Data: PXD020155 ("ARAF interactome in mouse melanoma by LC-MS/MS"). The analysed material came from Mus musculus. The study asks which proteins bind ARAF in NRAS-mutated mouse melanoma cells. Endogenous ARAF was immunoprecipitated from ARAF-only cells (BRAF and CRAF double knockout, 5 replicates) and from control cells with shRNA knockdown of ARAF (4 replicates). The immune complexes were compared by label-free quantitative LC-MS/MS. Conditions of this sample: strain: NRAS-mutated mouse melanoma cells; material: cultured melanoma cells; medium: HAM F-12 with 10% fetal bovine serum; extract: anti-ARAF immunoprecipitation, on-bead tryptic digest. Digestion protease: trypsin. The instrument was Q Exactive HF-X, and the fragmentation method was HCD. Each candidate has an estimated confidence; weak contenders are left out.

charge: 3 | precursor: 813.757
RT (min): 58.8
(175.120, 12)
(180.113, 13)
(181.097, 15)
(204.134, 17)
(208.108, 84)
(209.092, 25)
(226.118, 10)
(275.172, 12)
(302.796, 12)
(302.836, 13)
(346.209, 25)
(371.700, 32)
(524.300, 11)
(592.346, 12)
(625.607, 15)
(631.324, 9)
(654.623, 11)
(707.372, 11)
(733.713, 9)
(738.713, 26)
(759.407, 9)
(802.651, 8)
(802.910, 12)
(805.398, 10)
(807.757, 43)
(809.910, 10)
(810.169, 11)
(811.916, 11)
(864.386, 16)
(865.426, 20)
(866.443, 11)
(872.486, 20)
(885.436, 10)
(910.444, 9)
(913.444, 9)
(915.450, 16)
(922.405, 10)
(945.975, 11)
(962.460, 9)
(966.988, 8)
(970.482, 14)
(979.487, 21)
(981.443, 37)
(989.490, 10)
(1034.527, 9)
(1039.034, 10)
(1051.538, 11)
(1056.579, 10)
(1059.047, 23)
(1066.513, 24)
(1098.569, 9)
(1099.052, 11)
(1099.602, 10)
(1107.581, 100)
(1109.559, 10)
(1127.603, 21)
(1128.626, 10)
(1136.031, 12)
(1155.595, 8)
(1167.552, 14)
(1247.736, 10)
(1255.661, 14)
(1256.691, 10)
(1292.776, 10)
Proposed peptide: QPPPSIRLPSAQTSNGTDFVAAGK
P(correct): 90%
Elemental formula: C106H171N31O35; Calculated mass: 2438.2554 Da; Explained intensity: 48%; Bonds covered: 10 of 23; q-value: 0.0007; Taxon: Mus musculus; Precursor neutral mass: 2438.249 Da
Explained peaks: {"204.134": "y2", "275.172": "y3", "346.209": "y4", "592.346": "y6", "707.372": "y7", "979.487": "y10", "1066.513": "y11", "1167.552": "y12", "1059.047": "y21²⁺", "1107.581": "y22²⁺", "226.118": "b2", "962.460": "y10-NH3", "1098.569": "y22-H2O²⁺", "208.108": "b2-H2O", "209.092": "b2-NH3", "759.407": "b7-NH3", "1056.579": "b10-NH3", "915.450": "b18-H2O²⁺", "989.490": "b19-NH3²⁺", "1039.034": "b20-NH3²⁺", "1109.559": "b22-H2O²⁺", "807.757": "precursor-H2O³⁺"}